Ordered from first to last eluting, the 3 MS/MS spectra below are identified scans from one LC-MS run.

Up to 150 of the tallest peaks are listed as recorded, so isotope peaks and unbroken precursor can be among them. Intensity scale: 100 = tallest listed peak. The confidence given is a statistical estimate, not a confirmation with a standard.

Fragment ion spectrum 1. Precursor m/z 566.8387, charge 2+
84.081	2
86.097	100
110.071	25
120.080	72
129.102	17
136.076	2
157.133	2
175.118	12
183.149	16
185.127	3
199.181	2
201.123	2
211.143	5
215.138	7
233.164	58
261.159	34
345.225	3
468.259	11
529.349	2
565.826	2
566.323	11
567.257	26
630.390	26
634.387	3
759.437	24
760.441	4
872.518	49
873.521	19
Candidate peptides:
#1 FLLETLAAVR (confidence 99%)
Modifications: none
Elemental formula: C53H89N13O14
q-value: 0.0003
Assignments:
m/z 86.097: imm. L/I
m/z 120.080: imm. F
m/z 233.164: a2
m/z 872.518: y8
m/z 261.159: b2
m/z 630.390: y6
m/z 759.437: y7
m/z 873.521: y8+i
m/z 175.118: y1
m/z 215.138: int(TL)
m/z 760.441: y7+i
m/z 345.225: y3
m/z 185.127: int(LA)
m/z 157.133: int(LA-CO)
m/z 529.349: y5

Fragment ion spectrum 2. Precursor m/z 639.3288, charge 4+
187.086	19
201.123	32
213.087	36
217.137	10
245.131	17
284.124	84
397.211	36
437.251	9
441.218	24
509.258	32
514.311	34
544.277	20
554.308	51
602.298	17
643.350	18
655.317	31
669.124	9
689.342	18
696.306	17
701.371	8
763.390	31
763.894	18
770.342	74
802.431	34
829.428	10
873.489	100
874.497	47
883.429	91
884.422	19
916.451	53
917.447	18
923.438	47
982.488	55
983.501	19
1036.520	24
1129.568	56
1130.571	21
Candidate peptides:
#1 SLGGIKDMGGLPDALFVIDVDHER (confidence 90%)
Modifications: none
Elemental formula: C112H180N30O36S
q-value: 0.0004
Assignments:
m/z 883.429: y7
m/z 284.124: int(PDA)
m/z 770.342: y6
m/z 1129.568: y9
m/z 982.488: y8
m/z 916.451: b10
m/z 213.087: int(PD)
m/z 397.211: int(LPDA)
m/z 509.258: y13^3
m/z 201.123: b2
m/z 763.390: y13^2
m/z 655.317: y5
m/z 441.218: y3
m/z 1130.571: y9+i
m/z 544.277: int(PDALF)
m/z 917.447: b10+i
m/z 763.894: y13^2+i

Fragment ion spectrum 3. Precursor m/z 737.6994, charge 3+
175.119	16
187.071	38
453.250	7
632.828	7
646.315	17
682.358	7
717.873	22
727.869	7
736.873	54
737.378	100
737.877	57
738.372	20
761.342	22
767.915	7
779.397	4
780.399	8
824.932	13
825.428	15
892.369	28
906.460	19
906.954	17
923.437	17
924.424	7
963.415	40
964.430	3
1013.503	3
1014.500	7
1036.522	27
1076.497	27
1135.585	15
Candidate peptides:
#1 [Gln->pyro-Glu]-QGKNPTWAGLVLAMDELNDR (confidence 90%)
Modifications: cyclisation to pyroglutamate on the N-terminus
Elemental formula: C96H151N27O31S
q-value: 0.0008
Assignments:
m/z 963.415: y8
m/z 1036.522: b10
m/z 1076.497: y9
m/z 761.342: y6
m/z 646.315: y5
m/z 923.437: b9
m/z 175.119: y1
m/z 1135.585: b11
m/z 1013.503: y18-NH3^2

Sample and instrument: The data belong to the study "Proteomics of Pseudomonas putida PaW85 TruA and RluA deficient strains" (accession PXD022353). The sample was prepared from Pseudomonas putida KT2440. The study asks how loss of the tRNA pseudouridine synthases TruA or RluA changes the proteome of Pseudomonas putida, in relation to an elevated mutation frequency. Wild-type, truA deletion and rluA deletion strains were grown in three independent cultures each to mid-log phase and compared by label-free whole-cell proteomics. Recorded for this sample: strain: PaW85 (KT2440 isogenic); material: whole cells; genotype: truA deletion; medium: M9 glucose + casamino acids; time: mid-log phase. The digest was prepared with trypsin. The mass spectrometer was LTQ Orbitrap XL.